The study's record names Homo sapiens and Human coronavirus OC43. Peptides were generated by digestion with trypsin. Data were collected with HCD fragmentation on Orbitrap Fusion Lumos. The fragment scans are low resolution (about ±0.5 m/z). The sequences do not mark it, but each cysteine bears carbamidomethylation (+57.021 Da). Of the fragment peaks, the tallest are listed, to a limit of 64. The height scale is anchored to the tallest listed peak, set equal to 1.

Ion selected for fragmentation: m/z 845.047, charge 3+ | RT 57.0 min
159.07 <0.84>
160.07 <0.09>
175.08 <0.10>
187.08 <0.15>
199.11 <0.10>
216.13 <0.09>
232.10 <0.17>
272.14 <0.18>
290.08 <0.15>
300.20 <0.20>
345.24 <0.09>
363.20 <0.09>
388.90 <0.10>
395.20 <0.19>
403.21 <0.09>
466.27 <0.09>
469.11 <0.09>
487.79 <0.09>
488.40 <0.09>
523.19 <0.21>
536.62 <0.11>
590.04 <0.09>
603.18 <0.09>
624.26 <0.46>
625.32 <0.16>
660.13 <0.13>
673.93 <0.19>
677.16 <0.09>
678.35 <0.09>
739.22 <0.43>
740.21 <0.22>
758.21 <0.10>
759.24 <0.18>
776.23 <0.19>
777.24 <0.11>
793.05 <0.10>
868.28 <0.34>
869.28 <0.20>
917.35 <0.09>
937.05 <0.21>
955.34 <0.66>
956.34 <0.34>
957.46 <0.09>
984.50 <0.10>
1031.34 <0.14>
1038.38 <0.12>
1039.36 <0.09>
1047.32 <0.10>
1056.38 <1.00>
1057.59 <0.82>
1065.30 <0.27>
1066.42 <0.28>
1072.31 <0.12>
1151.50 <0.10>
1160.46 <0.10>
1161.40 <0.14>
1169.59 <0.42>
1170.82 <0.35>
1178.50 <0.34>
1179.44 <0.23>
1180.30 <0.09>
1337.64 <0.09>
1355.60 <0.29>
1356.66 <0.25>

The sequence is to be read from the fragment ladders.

In neutral form, the 3+ precursor at m/z 845.047 has a mass of 2532.119 Da.

y ions read from the C-terminal end; the starting point is water plus a proton (19.018):
y1 175.08: +156.06 = R
y2 232.10: +57.02 = G
y3 395.20: +163.10 = Y
y4 466.27: +71.07 = A
y5 523.19: +56.92 = G
y6 624.26: +101.07 = T
y7 739.22: +114.96 = D
y8 868.28: +129.06 = E
y9 955.34: +87.06 = S
y10 1056.38: +101.04 = T
y11 1169.59: +113.21 = L/I
y12 1355.60: +186.01 = W
From the last y ion to the whole peptide (MH+): 1177.53 = an open gap

b ladder from the N-terminus, baseline proton = 1.007:
b2 216.13: +215.12 = a gap that may be K/Q + S, or N + T (this step gives no order)
b3 363.20: +147.07 = F
b(n) 677.16: +313.96 = a gap that may be K/Q + W (this step gives no order)
b(n) 776.23: +99.07 = V
b(n) 1065.30: +289.07 = a gap that may be C(+57.02) + E (this step gives no order)
b(n) 1178.50: +113.20 = L/I

These singly charged ions give only part of the sequence: [gap 215.12]F[gap 313.96]V[gap 289.07]LWLTSEDTGAYGR. L is written for L/I.

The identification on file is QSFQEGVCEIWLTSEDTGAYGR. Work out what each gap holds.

215.12 = QS (calculated 215.091)
313.96 = QEG (calculated 314.123)
289.07 = C[Carbamidomethyl]E (calculated 289.073)
Calculated mass 2532.123 Da; observed 2532.119 Da.

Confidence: 99%
Interpreted peaks:
ion	m/z
imm W	159.07
y1	175.08
b2	216.13
y2	232.10
b3	363.20
y3	395.20
y4	466.27
y5	523.19
b5-NH3	603.18
y6	624.26
y6 isotope	625.32
b11-H2O++	673.93
b6	677.16
y7	739.22
y7 isotope	740.21
b7-H2O	758.21
b7-NH3	759.24
b7	776.23
b7 isotope	777.24
y8	868.28
y8 isotope	869.28
y9	955.34
y9 isotope	956.34
y10-H2O	1038.38
b9-H2O	1047.32
y10	1056.38
b9	1065.30
b20++ or y11-H2O	1151.50
b10-H2O	1160.46
b10-NH3	1161.40
y11	1169.59
b10	1178.50
b10 isotope	1179.44
y12	1355.60
y12 isotope	1356.66